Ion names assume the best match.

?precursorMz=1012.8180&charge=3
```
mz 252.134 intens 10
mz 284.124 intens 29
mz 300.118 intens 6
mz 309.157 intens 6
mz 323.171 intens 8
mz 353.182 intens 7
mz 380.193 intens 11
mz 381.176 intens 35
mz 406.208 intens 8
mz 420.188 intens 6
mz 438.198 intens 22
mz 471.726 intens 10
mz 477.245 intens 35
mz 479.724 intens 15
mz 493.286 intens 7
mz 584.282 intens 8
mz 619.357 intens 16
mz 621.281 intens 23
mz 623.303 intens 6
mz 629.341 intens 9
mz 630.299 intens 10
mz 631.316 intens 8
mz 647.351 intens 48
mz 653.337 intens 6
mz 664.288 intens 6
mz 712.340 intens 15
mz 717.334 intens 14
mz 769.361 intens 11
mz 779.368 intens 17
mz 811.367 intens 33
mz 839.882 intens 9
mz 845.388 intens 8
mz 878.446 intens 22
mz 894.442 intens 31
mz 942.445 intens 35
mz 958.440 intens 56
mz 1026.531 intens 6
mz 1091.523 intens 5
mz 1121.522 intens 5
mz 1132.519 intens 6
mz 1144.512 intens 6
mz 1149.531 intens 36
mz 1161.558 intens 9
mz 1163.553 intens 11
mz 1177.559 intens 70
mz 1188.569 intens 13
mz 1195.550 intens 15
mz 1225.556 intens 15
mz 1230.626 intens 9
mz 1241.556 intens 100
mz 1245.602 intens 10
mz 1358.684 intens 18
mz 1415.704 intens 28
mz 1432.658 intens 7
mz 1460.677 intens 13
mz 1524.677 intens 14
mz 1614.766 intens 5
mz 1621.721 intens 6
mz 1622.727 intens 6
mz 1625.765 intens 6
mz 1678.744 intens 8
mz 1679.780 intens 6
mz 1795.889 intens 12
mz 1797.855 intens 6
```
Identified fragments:
252.13	internal PGP
284.12	internal PGE
300.12	internal GEP(ox)
309.16	internal GPPG
323.17	internal PPGA
380.19	internal PGPQ
381.18	internal PPGE
406.21	internal PGPPG
438.20	internal PGEPG
477.25	internal PGPPGA
479.72	y10²⁺
584.28	internal PGPQGF
619.36	a8
621.28	y13²⁺
629.34	b8-H2O
630.30	y6
647.35	b8
653.34	y7-CH4SO
717.33	y7
779.37	y17-CH4SO²⁺
811.37	y17²⁺
839.88	y18²⁺
845.39	y9
894.44	y10-CH4SO
958.44	y10
1026.53	b12
1144.51	y12
1177.56	y13-CH4SO
1195.55	y25²⁺
1230.63	b14
1241.56	y13
1358.68	b15
1415.70	b16
1460.68	y16-CH4SO
1524.68	y16
1621.72	y17
1622.73	y17 iso1
1678.74	y18
1795.89	b20
First choice: GLPGPPGAPGPQGFQGPPGEPGEP(ox)GASGPM(ox)GPR [speculative]; else GLPGPPGAPGPQGFQGPPGEPGEP(ox)GASGP(ox)MGPR [speculative]; else GLPGPPGAPGPQGFQGPPGEPGEP(ox)GASGPMGP(ox)R [speculative]
Too few site-determining ions to place the modification firmly.
Observed mass: 3035.432 Da

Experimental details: Source species: Homo sapiens. Sample conditions: material: dermis (de-epithelialized skin); extract: 4 M guanidine hydrochloride (integral ECM fraction). Digestion of the proteins employed trypsin. Measurements were performed with Q Exactive as the instrument.